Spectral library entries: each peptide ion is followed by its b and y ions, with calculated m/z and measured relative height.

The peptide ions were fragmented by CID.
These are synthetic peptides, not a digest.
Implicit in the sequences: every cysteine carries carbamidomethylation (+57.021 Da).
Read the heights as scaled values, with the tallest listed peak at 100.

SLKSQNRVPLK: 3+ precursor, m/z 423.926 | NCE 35
941.5527=1 = y8
913.5214=2 = b8
854.5207=1 = y7
814.4530=1 = b7
726.4621=1 = y6
658.3519=1 = b6
612.4191=1 = y5
591.8695=3 = y10^2+
562.3328=42 = b10^2+
544.3090=2 = b5
535.3275=100 = y9^2+
505.7907=6 = b9^2+
471.2800=55 = y8^2+
457.2643=7 = b8^2+
456.3181=3 = y4
427.7640=1 = y7^2+
416.2504=2 = b4
407.7301=4 = b7^2+
363.7347=3 = y6^2+
357.2496=20 = y3
329.6796=4 = b6^2+
329.2183=1 = b3
306.7132=1 = y5^2+
272.6581=1 = b5^2+
260.1969=1 = y2
208.6288=1 = b4^2+
201.1234=7 = b2
165.1128=1 = b3^2+
147.1128=9 = y1

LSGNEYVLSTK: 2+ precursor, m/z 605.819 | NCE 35
1097.5474=37 = y10
1064.5259=4 = b10
1010.5153=100 = y9
963.4782=15 = b9
953.4938=12 = y8
876.4462=16 = b8
839.4509=28 = y7
763.3621=14 = b7
710.4083=72 = y6
664.2937=8 = b6
549.2773=28 = y10^2+
547.3450=36 = y5
505.7613=6 = y9^2+
501.2303=15 = b5
477.2505=3 = y8^2+
448.2766=60 = y4
420.2291=2 = y7^2+
372.1878=8 = b4
335.1925=48 = y3
274.1761=1 = y5^2+
258.1448=2 = b3
248.1605=11 = y2
201.1234=15 = b2

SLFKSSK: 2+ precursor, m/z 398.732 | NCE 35
709.4243=1 = y6
650.3508=3 = b6
596.3402=100 = y5
563.3188=1 = b5
476.2867=1 = b4
449.2718=13 = y4
355.2158=12 = y6^2+
348.1918=2 = b3
321.1768=10 = y3
298.6738=15 = y5^2+
282.1630=1 = b5^2+
234.1448=1 = y2
225.1396=1 = y4^2+
201.1234=20 = b2
147.1128=2 = y1

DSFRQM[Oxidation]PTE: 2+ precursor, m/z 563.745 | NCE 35
1011.4564=1 = y8
979.4302=7 = b8
924.4244=2 = y7
878.3825=1 = b7
781.3298=100 = b6
777.3560=7 = y6
634.2944=8 = b5
621.2549=4 = y5
506.2358=8 = b4
506.2318=8 = y8^2+
493.1963=7 = y4
490.2187=51 = b8^2+
462.7158=10 = y7^2+
439.6949=3 = b7^2+
391.1685=2 = b6^2+
389.1816=1 = y6^2+
350.1347=1 = b3
346.1609=62 = y3
249.1081=4 = y2
203.0663=1 = b2

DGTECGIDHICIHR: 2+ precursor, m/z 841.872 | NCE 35
1510.6890=1 = y12
1508.6257=13 = b13
1409.6412=1 = y11
1371.5668=9 = b12
1280.5986=7 = y10
1258.4827=7 = b11
1120.5680=18 = y9
1098.4520=17 = b10
1063.5465=5 = y8
985.3680=14 = b9
950.4625=36 = y7
848.3091=2 = b8
835.4355=37 = y6
784.3588=100 = y13^2+
755.8481=9 = y12^2+
754.8165=2 = b13^2+
733.2821=5 = b7
705.3243=10 = y11^2+
698.3766=17 = y5
686.2870=1 = b12^2+
640.8030=23 = y10^2+
629.7450=1 = b11^2+
620.1981=2 = b6
585.2926=36 = y4
563.1766=1 = b5
560.7877=3 = y9^2+
549.7297=1 = b10^2+
532.2769=1 = y8^2+
493.1876=1 = b9^2+
475.7349=1 = y7^2+
425.2619=6 = y3
403.1460=1 = b4
312.1779=7 = y2
274.1034=1 = b3

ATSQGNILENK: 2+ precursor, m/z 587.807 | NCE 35
1103.5691=1 = y10
1028.5007=4 = b10
1002.5214=27 = y9
915.4894=16 = y8
914.4578=12 = b9
787.4308=61 = y7
785.4152=13 = b8
730.4094=14 = y6
672.3311=13 = b7
616.3665=11 = y5
559.2471=4 = b6
552.2882=16 = y10^2+
503.2824=47 = y4
501.7644=100 = y9^2+
458.2484=9 = y8^2+
445.2041=2 = b5
394.2191=1 = y7^2+
390.1983=32 = y3
388.1827=6 = b4
261.1557=22 = y2
260.1241=1 = b3
173.0921=3 = b2

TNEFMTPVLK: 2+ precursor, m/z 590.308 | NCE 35
1078.5602=1 = y9
1033.5023=13 = b9
964.5172=75 = y8
920.4182=4 = b8
835.4746=100 = y7
821.3498=1 = b7
724.2971=19 = b6
688.4062=99 = y6
623.2494=18 = b5
557.3657=65 = y5
539.7837=6 = y9^2+
492.2089=27 = b4
482.7622=3 = y8^2+
456.3181=55 = y4
418.2409=1 = y7^2+
359.2653=1 = y3
345.1405=41 = b3
344.7068=1 = y6^2+
279.1865=1 = y5^2+
260.1969=4 = y2
216.0979=30 = b2

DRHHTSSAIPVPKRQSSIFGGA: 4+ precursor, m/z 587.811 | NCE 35
1343.7430=1 = y13
1201.6073=1 = b11
1147.6218=6 = y11
1102.5388=1 = b10
1101.5800=1 = b20^2+
1050.5691=2 = y10
1005.4861=19 = b9
999.5350=2 = b18^2+
970.5211=3 = y19^2+
922.4741=4 = y9
901.9916=19 = y18^2+
899.4770=2 = b16^2+
892.4020=9 = b8
851.4678=86 = y17^2+
821.3649=3 = b7
807.9517=51 = y16^2+
791.9317=5 = b14^2+
766.3730=9 = y8
764.4357=30 = y15^2+
753.7296=20 = b21^3+
734.7224=13 = b20^3+
734.3329=13 = b6
728.9172=28 = y14^2+
715.7153=21 = b19^3+
713.8811=9 = b13^2+
693.0361=8 = y20^3+
672.3751=100 = y13^2+
647.3498=28 = y19^3+
647.3008=28 = b5
638.3144=11 = y7
628.9977=10 = b17^3+
601.6635=28 = y18^3+
601.3073=28 = b11^2+
574.3146=82 = y11^2+
567.9810=17 = y17^3+
551.7731=31 = b10^2+
551.2824=31 = y6
546.2532=24 = b4
538.9703=15 = y16^3+
528.2902=25 = b14^3+
525.7881=38 = y10^2+
509.9596=20 = y15^3+
503.2467=86 = b9^2+
486.2805=8 = y14^3+
476.2565=4 = b13^3+
464.2504=8 = y5
448.5858=6 = y13^3+
446.7047=73 = b8^2+
416.2349=2 = y12^3+
411.1861=7 = b7^2+
409.1942=19 = b3
401.2073=3 = b11^3+
383.2121=2 = y11^3+
368.1844=11 = b10^3+
367.6701=7 = b6^2+
351.1663=20 = y4
350.8612=20 = y10^3+
335.8335=3 = b9^3+
324.1541=22 = b5^2+
298.1389=1 = b8^3+
274.4598=1 = b7^3+
273.6302=8 = b4^2+
272.1353=6 = b2
205.1008=6 = b3^2+
204.0979=8 = y3

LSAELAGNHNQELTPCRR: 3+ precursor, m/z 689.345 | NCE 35
1478.7234=1 = b14
1424.6812=1 = y11
1377.6757=1 = b13
1264.5917=1 = b12
1173.5793=1 = y9
1135.5491=1 = b11
1059.5364=1 = y8
1007.4905=1 = b10
976.9714=18 = y17^2+
946.4576=3 = b17^2+
933.4554=42 = y16^2+
931.4778=1 = y7
897.9368=30 = y15^2+
893.4476=2 = b9
868.4070=1 = b16^2+
833.4155=59 = y14^2+
802.4352=1 = y6
788.3917=1 = b15^2+
776.8735=100 = y13^2+
756.3887=1 = b8
741.3549=90 = y12^2+
739.8654=1 = b14^2+
712.8442=13 = y11^2+
689.3511=1 = y5
689.3415=1 = b13^2+
655.8228=15 = y10^2+
642.3457=3 = b7
632.7994=4 = b12^2+
588.3035=4 = y4
587.2933=9 = y9^2+
585.3243=3 = b6
568.2782=2 = b11^2+
530.2719=2 = y8^2+
514.2871=4 = b5
504.2489=1 = b10^2+
491.2507=1 = y3
466.2426=1 = y7^2+
447.2274=1 = b9^2+
401.7213=11 = y6^2+
401.2031=11 = b4
345.1792=1 = y5^2+
331.2201=1 = y2
294.6554=1 = y4^2+
272.1605=2 = b3
246.1290=1 = y3^2+
201.1234=1 = b2